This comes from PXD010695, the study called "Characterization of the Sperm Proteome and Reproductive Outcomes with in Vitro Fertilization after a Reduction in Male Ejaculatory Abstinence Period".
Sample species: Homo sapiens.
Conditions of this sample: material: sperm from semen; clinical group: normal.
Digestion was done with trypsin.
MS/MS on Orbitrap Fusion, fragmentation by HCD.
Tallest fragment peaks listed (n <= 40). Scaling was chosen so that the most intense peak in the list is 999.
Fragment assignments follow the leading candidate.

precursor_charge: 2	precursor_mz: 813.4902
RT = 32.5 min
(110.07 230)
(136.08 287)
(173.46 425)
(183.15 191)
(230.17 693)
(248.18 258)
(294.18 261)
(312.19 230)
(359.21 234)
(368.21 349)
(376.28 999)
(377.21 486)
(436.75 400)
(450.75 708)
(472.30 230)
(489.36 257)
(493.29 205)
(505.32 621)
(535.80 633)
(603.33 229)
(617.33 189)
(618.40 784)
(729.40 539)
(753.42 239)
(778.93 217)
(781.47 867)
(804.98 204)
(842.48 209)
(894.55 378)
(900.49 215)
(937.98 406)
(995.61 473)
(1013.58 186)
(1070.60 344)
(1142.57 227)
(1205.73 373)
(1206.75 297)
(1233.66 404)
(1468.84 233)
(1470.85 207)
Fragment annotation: 376.28 [y1 +K(+229.16)] | 489.36 [y2 +L] | 359.21 [b1 +(+229.16)-E] | 472.30 [b2 +I] | 1233.66 [b8-NH3] | 804.98 [precursor-NH3^2+] | 136.08 [Imm-Y] | 230.17 [tag ion]
Match: (+229.16)-EILQNYFLK(+229.16) - firm
Formula: C72[13C]8H126N14[15N]2O19; Calculated monoisotopic mass: 1624.9594 Da; Error: +3.9 ppm; Explained intensity: 22%; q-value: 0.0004; Source protein: Cation channel sperm-associated targeting subunit tau (C2CD6, Q53TS8); Residues: 1234-1242; Species: Homo sapiens; Measured neutral mass: 1624.966 Da; Order not shown by the fragments: L3-F7